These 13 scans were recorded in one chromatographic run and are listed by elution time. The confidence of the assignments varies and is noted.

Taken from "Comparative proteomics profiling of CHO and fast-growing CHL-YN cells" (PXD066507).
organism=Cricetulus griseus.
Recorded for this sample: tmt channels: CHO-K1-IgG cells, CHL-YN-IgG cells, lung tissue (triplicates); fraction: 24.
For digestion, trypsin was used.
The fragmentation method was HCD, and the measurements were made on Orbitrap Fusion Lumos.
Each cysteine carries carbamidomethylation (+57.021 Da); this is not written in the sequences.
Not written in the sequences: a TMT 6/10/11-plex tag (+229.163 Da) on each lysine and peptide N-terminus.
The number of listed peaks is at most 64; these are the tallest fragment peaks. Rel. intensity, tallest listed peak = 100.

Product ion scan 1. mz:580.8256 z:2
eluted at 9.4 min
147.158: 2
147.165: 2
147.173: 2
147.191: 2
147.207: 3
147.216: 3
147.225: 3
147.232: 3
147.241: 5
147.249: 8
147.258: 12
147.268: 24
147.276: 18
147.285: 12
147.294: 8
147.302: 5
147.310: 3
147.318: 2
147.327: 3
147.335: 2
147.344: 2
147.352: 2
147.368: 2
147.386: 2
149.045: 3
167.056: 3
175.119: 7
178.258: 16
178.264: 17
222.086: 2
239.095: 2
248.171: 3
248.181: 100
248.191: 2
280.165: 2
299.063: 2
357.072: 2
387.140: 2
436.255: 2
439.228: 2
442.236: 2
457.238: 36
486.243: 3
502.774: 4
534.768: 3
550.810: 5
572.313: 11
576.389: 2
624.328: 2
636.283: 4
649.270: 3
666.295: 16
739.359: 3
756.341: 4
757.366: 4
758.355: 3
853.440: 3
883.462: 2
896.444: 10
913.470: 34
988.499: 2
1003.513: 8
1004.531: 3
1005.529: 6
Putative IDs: unassigned

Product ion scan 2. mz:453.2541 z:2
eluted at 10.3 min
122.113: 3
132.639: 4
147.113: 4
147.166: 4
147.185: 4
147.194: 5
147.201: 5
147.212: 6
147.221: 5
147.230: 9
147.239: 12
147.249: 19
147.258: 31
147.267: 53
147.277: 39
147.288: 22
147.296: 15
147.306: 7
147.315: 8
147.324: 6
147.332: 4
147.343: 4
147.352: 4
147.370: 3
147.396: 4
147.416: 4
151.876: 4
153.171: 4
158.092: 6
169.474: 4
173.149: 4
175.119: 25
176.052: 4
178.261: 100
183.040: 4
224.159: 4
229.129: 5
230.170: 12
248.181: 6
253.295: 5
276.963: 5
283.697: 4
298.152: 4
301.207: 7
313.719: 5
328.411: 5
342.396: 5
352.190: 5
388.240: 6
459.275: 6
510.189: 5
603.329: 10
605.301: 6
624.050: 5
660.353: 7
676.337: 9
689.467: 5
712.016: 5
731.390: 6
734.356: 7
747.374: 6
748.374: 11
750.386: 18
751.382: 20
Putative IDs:
1. ASASGGAR [moderate, 75%]
Ion assignments: {"175.119": "y1", "605.301": "y7", "301.207": "b1", "388.240": "b2", "459.275": "b3", "603.329": "b5", "660.353": "b6", "731.390": "b7", "158.092": "y1-NH3", "229.129": "y2-NH3", "230.170": "cleaved tag"}

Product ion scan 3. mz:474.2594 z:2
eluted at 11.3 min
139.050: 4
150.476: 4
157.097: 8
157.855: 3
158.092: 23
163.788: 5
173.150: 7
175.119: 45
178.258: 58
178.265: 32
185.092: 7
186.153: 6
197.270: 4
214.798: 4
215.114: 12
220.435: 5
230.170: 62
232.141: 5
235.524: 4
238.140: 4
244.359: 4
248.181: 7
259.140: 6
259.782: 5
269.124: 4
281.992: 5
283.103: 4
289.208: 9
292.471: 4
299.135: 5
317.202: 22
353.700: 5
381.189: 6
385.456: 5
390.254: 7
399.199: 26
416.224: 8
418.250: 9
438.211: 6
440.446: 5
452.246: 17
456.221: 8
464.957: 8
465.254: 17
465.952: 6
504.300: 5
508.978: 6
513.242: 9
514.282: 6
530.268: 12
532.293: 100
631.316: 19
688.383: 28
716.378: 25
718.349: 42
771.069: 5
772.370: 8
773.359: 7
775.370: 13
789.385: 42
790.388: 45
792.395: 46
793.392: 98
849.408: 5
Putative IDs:
1. STGGPSGR [low, 60%]
Ion assignments: {"175.119": "y1", "232.141": "y2", "416.224": "y4", "530.268": "y6", "631.316": "y7", "317.202": "b1", "418.250": "b2", "532.293": "b4", "716.378": "b6", "158.092": "y1-NH3", "215.114": "y2-NH3", "399.199": "y4-NH3", "456.221": "y5-NH3", "513.242": "y6-NH3", "514.282": "b4-H2O", "289.208": "a1", "390.254": "a2", "504.300": "a4", "688.383": "a6", "465.254": "precursor-H2O^2", "299.135": "int GGPS", "230.170": "cleaved tag"}

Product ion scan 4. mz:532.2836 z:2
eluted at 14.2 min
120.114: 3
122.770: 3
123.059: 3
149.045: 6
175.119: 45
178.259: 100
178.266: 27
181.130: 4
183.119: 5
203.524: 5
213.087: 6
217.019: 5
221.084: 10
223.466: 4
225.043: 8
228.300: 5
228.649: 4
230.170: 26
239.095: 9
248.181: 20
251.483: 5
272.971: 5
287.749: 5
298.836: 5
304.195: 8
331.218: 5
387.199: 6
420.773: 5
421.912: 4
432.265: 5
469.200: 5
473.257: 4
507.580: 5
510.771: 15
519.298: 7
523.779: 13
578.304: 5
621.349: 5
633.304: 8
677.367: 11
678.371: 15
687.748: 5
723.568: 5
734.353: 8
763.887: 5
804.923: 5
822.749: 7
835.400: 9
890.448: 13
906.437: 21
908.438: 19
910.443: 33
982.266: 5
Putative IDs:
1. TTSTGPDR [very low, 35%]
Ion assignments: {"175.119": "y1", "387.199": "y3", "331.218": "b1", "432.265": "b2", "519.298": "b3", "677.367": "b5", "230.170": "cleaved tag"}

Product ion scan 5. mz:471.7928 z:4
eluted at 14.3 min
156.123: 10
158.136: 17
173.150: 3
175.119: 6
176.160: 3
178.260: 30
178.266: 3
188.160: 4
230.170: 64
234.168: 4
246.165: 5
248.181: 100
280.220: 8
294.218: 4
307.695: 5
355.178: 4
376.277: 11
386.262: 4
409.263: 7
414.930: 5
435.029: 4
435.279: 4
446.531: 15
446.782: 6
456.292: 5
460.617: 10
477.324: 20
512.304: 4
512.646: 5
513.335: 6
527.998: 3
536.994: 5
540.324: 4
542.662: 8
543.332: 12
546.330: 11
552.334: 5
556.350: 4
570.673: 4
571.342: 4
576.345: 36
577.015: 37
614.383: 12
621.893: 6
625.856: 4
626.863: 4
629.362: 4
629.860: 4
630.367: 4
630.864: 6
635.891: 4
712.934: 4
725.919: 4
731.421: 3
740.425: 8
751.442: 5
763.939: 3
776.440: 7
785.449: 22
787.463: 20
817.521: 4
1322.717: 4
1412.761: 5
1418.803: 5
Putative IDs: none found

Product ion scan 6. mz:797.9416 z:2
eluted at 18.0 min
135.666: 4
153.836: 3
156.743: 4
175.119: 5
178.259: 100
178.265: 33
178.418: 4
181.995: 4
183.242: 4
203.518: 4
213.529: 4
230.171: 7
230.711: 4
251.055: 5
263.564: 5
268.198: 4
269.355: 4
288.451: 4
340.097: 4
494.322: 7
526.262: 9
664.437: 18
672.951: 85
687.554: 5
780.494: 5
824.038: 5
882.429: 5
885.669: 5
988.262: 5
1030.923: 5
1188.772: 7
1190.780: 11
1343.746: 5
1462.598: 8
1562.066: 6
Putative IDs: unassigned

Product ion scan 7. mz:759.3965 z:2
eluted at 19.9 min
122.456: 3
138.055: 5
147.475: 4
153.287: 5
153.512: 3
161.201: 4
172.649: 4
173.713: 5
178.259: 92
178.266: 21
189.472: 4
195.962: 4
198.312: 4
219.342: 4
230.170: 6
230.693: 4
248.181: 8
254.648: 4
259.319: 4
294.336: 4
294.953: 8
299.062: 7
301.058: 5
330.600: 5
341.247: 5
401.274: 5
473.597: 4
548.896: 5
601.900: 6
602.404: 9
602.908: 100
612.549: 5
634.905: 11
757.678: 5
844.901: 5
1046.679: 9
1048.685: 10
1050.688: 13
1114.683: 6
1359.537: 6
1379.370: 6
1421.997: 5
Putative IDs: no reliable match

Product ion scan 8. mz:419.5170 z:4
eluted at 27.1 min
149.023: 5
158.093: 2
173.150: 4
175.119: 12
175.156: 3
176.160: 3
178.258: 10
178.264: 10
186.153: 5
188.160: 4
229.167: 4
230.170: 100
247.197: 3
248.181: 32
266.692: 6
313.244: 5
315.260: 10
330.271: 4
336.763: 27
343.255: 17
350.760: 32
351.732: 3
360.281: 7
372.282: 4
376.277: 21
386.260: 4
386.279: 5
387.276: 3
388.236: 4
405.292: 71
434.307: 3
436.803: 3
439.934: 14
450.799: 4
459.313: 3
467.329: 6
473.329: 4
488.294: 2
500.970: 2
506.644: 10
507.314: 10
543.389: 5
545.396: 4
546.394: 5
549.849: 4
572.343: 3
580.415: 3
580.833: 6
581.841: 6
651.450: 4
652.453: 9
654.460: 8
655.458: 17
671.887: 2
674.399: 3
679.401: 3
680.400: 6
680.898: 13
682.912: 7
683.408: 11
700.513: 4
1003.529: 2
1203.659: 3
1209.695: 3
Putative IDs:
1. IKAEQDRK [high, 85%]
Monoisotopic mass: 1674.0397 Da | Stretches of unproven order: Q5-D6
Ion assignments: {"376.277": "y1", "266.692": "y2^2", "388.236": "y4^2", "343.255": "b1", "700.513": "b2", "350.760": "b2^2", "386.279": "b3^2", "450.799": "b4^2", "572.343": "b6^2", "315.260": "a1", "230.170": "cleaved tag"}

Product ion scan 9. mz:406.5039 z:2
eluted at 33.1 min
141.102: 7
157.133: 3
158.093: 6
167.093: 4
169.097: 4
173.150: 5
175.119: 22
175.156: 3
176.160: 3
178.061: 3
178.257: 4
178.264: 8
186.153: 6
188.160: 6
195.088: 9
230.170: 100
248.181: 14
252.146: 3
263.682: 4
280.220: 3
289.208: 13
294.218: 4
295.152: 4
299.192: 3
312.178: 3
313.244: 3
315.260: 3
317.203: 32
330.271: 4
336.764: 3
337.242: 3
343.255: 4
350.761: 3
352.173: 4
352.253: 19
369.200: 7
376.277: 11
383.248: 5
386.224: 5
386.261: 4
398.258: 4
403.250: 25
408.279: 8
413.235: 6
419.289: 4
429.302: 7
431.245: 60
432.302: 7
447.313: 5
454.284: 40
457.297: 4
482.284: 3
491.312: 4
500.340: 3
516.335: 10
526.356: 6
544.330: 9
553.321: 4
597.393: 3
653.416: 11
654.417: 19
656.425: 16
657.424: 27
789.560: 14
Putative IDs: unknown

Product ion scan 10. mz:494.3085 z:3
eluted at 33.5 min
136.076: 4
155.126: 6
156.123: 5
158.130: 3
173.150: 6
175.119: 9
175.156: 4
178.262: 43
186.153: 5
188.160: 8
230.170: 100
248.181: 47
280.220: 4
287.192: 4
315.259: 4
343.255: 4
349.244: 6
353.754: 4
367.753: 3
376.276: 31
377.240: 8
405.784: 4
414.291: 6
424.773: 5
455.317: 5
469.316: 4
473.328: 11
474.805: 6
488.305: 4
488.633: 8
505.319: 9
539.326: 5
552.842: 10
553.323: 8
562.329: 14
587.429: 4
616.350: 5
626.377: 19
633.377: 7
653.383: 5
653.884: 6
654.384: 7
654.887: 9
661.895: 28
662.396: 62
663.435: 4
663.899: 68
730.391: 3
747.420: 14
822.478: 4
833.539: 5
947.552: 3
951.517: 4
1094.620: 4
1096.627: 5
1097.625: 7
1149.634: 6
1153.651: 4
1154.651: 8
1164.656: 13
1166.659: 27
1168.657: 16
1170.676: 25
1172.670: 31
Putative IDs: no reliable match

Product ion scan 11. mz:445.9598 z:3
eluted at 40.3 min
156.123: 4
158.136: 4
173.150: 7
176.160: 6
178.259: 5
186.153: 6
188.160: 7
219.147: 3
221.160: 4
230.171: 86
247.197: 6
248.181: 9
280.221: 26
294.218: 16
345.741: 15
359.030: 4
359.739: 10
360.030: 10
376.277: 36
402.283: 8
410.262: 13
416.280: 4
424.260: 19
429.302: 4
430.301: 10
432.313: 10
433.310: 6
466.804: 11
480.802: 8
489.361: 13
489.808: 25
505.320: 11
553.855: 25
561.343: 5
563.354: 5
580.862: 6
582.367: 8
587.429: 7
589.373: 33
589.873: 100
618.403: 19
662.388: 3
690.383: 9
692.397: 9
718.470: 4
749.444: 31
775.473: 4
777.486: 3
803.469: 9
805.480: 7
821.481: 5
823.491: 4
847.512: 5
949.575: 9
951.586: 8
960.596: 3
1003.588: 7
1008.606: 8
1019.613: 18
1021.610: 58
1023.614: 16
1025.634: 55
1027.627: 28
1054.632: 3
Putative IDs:
1. VLYLELK [very low, 35%]
Ion assignments: {"376.277": "y1", "489.361": "y2", "618.403": "y3", "718.470": "b4", "847.512": "b5", "960.596": "b6", "230.171": "cleaved tag"}

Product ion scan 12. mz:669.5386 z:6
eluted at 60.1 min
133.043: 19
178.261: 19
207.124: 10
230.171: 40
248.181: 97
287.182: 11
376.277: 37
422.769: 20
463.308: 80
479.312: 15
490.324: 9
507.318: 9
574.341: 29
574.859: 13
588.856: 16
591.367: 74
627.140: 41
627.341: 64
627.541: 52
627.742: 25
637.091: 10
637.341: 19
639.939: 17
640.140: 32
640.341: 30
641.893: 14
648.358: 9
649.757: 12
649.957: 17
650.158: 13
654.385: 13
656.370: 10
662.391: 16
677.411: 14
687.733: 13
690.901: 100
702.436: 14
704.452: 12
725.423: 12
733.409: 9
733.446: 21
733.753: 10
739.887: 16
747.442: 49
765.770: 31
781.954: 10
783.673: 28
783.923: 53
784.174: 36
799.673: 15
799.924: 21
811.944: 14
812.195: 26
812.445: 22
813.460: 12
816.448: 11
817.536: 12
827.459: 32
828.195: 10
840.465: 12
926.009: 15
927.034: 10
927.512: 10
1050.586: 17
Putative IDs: unidentified

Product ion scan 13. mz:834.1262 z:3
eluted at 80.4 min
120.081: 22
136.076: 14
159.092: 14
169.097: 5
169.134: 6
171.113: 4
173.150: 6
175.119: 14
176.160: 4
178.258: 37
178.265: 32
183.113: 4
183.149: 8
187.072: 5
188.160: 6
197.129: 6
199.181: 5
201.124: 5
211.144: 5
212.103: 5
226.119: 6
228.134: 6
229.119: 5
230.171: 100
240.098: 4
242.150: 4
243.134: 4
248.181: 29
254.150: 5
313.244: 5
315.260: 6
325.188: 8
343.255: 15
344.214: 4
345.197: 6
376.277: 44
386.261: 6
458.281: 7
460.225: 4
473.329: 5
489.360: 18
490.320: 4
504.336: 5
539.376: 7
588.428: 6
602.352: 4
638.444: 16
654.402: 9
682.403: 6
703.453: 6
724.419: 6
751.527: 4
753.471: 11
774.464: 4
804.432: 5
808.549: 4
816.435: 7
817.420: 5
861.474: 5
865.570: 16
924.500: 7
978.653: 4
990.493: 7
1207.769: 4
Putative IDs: unassigned